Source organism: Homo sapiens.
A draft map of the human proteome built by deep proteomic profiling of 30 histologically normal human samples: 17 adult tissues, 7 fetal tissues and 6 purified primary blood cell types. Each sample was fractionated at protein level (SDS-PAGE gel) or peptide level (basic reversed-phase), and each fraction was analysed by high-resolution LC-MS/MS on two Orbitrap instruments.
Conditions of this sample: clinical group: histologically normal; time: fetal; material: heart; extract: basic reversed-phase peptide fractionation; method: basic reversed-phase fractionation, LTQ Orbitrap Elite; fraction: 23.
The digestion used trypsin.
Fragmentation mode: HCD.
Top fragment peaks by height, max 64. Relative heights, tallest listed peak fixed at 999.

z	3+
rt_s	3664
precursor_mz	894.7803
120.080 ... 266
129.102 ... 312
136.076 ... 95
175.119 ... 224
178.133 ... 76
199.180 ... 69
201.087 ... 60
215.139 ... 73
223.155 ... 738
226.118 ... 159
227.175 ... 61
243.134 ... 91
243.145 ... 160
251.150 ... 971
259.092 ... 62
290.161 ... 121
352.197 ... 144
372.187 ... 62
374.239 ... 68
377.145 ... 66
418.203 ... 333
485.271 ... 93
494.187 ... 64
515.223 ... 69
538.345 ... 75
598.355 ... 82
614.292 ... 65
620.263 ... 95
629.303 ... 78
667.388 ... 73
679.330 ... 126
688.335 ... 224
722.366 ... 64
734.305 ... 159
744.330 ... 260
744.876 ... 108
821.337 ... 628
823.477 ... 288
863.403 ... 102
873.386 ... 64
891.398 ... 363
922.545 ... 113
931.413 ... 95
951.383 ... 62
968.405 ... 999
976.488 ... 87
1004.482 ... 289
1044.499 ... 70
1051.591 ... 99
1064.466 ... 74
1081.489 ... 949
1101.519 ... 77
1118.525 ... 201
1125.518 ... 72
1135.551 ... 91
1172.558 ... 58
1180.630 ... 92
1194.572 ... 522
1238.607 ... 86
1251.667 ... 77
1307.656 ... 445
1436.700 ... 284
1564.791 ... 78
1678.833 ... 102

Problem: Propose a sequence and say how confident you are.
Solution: {"HLTYNDFINKELILFSNSDNER": 0.99}

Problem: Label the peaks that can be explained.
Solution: Imm-F = 120.080, Imm-Y = 136.076, y1 = 175.119, internal LI-28 = 199.180, internal LT = 215.139, a2 = 223.155, internal LI = 227.175, internal EL = 243.134, internal NK = 243.145, b2 = 251.150, b3 = 352.197, internal NKE = 372.187, internal NDF = 377.145, y3 = 418.203, internal INKE = 485.271, internal TYND = 494.187, y4-18 = 515.223, y5 = 620.263, b5 = 629.303, b11-18^2 = 679.330, b11^2 = 688.335, y6 = 734.305, b6 = 744.330, b12^2 = 744.876, y7 = 821.337, a7 = 863.403, b7-18 = 873.386, b7 = 891.398, y8-17 = 951.383, y8 = 968.405, a8 = 976.488, b8 = 1004.482, y9-17 = 1064.466, y9 = 1081.489, b9 = 1118.525, y10 = 1194.572, y11 = 1307.656, y12 = 1436.700, y13 = 1564.791, y14 = 1678.833

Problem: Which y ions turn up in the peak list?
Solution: y1, y3, y5, y6, y7, y8, y9, y10, y11, y12, y13 and y14.